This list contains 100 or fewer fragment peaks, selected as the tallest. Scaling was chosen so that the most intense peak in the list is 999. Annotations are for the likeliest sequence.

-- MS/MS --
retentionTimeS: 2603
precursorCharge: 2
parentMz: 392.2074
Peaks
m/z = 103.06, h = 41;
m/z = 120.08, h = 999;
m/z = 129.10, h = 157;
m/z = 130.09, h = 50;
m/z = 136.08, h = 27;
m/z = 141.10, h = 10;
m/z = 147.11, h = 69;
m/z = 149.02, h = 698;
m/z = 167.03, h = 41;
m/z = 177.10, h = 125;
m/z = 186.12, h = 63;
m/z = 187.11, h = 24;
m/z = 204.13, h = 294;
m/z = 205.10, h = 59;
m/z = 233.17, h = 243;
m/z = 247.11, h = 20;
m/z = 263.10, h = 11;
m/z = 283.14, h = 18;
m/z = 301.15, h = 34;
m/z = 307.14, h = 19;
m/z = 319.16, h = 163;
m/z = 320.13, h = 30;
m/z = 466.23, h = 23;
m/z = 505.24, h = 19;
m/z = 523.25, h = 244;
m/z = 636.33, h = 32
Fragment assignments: y1 147.11; y2 204.13; y3 319.16; y4 466.23; y5 523.25; y6 636.33; y1-H2O 129.10; y1-NH3 130.09; y2-H2O 186.12; y2-NH3 187.11; y3-H2O 301.15; y5-H2O 505.24; a2 233.17; int. GF-CO 177.10; int. GF 205.10; int. FD 263.10; int. GFD 320.13; Imm-F 120.08
Best match: FIGFDGK, confident, 99%
Elemental formula: C38H54N8O10 | Theoretical neutral mass: 782.3963 Da | Precursor mass error: +5.0 ppm | Order taken from the database: none

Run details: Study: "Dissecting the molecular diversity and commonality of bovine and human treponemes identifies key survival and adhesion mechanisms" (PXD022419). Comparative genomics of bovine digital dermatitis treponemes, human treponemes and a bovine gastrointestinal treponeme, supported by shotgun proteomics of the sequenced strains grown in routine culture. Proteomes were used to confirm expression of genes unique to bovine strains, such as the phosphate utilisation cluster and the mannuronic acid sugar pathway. Experimental condition: organism: Treponema sp. T19; material: cell pellet. For digestion, trypsin was used. Instrument: Q Exactive.